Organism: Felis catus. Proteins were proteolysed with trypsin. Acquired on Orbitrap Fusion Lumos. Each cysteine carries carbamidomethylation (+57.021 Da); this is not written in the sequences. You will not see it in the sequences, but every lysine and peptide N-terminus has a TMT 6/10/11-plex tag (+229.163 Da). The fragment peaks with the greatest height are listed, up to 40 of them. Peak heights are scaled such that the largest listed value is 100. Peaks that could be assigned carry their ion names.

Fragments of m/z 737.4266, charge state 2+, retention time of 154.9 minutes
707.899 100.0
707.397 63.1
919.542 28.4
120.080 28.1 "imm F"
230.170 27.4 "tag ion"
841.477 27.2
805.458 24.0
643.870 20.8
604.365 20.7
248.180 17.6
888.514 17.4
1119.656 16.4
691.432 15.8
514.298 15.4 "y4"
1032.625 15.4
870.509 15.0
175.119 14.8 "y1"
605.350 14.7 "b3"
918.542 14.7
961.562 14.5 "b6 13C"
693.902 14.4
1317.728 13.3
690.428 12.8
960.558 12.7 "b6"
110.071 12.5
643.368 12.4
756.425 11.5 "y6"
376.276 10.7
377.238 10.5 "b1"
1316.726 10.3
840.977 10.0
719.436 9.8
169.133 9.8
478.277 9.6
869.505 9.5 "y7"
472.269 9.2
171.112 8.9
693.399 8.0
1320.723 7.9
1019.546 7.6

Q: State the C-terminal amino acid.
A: Arginine [R].

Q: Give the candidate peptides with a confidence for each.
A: FLDLLEPLER
Reliability: 99%

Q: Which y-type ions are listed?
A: y1, y4, y6 and y7.

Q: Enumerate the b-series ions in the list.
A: b1, b3 and b6.

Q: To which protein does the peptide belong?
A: Spectrin beta chain (SPTB, A0ABI8ABE0), residues 1460 to 1469.